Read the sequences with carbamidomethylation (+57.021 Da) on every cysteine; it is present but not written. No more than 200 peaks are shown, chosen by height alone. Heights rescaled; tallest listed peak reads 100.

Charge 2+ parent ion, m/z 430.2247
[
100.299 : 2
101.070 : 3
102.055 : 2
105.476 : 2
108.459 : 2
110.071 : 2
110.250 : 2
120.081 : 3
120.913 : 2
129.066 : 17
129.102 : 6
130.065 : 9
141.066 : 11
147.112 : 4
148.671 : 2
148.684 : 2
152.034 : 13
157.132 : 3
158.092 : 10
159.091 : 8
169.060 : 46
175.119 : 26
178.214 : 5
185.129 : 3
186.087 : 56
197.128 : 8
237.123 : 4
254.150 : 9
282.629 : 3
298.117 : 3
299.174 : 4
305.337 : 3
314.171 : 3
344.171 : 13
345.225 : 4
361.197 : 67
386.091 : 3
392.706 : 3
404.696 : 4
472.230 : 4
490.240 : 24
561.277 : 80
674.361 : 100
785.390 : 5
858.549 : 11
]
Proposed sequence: GQLAEWR (0.98)
Mods: none; Explained intensity: 77%; Bonds covered: 5 of 6; Order taken from the database: G1-Q2
Marked peaks: imm(Q) = 101.070 | imm(E) = 102.055 | int LA-CO = 157.132 | a2 = 158.092 | imm(W) = 159.091 | b2-NH3 = 169.060 | y1 = 175.119 | int LA = 185.129 | b2 = 186.087 | b3 = 299.174 | int LAE = 314.171 | y2-NH3 = 344.171 | y2 = 361.197 | y6-H2O++ = 392.706 | y3-H2O = 472.230 | y3 = 490.240 | y4 = 561.277 | y5 = 674.361 | y6-NH3 = 785.390

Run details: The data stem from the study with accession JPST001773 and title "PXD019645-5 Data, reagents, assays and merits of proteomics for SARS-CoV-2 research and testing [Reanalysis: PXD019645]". Proteins were proteolysed with trypsin. Measurements were performed with Orbitrap Fusion Lumos as the instrument.